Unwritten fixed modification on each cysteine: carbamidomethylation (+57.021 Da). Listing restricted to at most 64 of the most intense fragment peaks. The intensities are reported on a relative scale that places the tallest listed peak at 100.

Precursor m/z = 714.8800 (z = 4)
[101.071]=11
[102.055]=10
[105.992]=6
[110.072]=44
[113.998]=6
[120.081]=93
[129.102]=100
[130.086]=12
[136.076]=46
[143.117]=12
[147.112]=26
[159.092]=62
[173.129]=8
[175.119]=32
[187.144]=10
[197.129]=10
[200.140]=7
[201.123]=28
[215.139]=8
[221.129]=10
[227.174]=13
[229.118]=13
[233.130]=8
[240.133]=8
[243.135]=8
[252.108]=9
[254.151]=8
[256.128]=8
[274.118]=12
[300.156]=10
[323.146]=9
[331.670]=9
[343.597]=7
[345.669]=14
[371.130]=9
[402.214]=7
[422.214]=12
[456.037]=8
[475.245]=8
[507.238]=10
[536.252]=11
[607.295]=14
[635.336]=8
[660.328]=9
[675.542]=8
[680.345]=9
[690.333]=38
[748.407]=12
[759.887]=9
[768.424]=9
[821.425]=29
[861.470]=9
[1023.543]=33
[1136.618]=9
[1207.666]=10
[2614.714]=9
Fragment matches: 147.112: y1 +K, 507.238: y5, 635.336: y6 +K, 748.407: y7 +L, 1023.543: y9 +FQ, 1136.618: y10 +I, 1207.666: y11 +A, 252.108: b2 +HN, 323.146: b3 +A, 422.214: b4 +V, 536.252: b5 +N, 607.295: b6 +A, 821.425: b8 +TL, 129.102: y1-H2O, 130.086: y1-NH3, 690.333: b7-H2O, 345.669: b7-H2O 2+, 402.214: b8-H2O 2+, 187.144: internal TL-CO, 197.129: internal TL-H2O, 201.123: internal ID-CO, 215.139: internal TL, 227.174: internal LI, 229.118: internal ID, 274.118: internal SW, 300.156: internal DIA, 101.071: imm. Q, 102.055: imm. E, 110.072: imm. H, 120.081: imm. F, 159.092: imm. W
Plausible peptides:
1. HNAVNATLIDSWVDIAIFQLKEGSSK: 0.99
PTMs: none | Explained intensity: 72% | From protein: Aminoacyl tRNA synthase complex-interacting multifunctional protein 2 (AIMP2, Q13155) | Residues: 225-250 | Precursor neutral mass: 2855.491 Da | Residues the ladder does not order: H1-N2, T7-L8, I9-I15, F18-Q19, E22-S25

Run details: Species: Homo sapiens. Sample conditions: material: primary fibroblasts; treatment: untreated control; extract: nuclear protein fraction; method: LC-MS/MS Q Exactive, data-dependent, label-free. The proteins were cleaved with trypsin. Fragmentation technique: HCD.